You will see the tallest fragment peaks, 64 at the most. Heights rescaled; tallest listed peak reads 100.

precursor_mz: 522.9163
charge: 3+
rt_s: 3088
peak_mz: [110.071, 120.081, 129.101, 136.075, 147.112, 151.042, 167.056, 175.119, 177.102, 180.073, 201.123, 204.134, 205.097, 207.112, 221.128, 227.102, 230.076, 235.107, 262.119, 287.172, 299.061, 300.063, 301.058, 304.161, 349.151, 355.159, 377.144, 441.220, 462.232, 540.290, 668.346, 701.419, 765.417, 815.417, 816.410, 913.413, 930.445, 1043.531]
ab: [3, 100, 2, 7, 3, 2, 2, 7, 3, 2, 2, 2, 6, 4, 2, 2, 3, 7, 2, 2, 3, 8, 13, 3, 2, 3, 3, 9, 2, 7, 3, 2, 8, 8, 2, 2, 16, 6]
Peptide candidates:
- FGGDFLDFQVHER (prob. 99%)
Modified residues: none | Elemental formula: C72H99N19O21 | Explained intensity: 70% | Precursor neutral mass: 1565.727 Da
Annotated peaks: 120.081 [F immonium] | 930.445 [y7] | 441.220 [y3] | 815.417 [y6] | 540.290 [y4] | 175.119 [y1] | 1043.531 [y8] | 205.097 [b2] | 230.076 [GGD internal] | 377.144 [b4] | 177.102 [a2] | 304.161 [y2] | 110.071 [H immonium] | 668.346 [y5] | 913.413 [y7-NH3] | 262.119 [b3] | 349.151 [a4]

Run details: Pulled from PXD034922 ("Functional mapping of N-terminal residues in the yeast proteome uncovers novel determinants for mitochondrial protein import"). The sample derives from Saccharomyces cerevisiae. The sample: strain: BY4741; material: cells; genotype: ARD1-protein A tagged; treatment: bait Ard1p (NatA); extract: IgG affinity purification of translating ribosomes (sel-TRAP). Proteins were cut into peptides with trypsin. Which instrument and fragmentation? Q Exactive and HCD.